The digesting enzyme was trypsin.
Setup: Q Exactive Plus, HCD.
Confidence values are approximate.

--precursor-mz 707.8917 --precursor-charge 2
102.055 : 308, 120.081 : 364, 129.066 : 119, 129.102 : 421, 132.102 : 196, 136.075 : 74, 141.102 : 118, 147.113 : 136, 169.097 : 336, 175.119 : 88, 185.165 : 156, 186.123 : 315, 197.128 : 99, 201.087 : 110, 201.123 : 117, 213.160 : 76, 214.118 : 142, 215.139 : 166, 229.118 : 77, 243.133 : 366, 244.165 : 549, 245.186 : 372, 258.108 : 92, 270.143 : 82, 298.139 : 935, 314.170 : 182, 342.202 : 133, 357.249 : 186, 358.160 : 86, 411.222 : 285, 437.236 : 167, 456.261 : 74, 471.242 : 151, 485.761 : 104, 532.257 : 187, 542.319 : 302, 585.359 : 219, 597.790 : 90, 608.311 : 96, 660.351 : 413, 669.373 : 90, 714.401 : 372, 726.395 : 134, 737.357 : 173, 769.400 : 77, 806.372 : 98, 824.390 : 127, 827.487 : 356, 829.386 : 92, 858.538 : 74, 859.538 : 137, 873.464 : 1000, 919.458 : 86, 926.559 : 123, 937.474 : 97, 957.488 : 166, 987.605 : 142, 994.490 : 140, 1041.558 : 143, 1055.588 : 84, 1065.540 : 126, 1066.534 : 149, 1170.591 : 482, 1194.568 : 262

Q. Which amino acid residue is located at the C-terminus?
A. L/I = leucine or isoleucine.

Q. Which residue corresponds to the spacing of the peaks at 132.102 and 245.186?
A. Observed 113.084, residue mass 113.084, matched to leucine or isoleucine (L/I).

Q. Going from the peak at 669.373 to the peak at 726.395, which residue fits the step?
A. A residue mass of 57.021, that of glycine (G), matches the observed gap of 57.022.

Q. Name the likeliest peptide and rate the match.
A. NVKPVMGFPAELI (0.99)

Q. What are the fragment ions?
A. {"102.055": "imm(E)", "120.081": "imm(F)", "132.102": "y1", "186.123": "a2", "214.118": "b2", "245.186": "y2", "298.139": "int PAE", "314.170": "int AEL", "411.222": "int PAEL", "437.236": "b8²⁺", "456.261": "int KPVM", "485.761": "b9²⁺", "532.257": "int PVMGF", "542.319": "y5", "669.373": "b6", "726.395": "b7", "873.464": "b8", "1041.558": "b10", "1170.591": "b11"}
Likely also present: SAAQHLESLGAEVIEVELPK [z=3] - y1 147.113, y2 244.165, y3 357.249, y5 585.359, b6 608.311, y6 714.401, b7 737.357, b8 824.390, y7 827.487, y8 926.559, b9 937.474, b10 994.490, b12 1194.568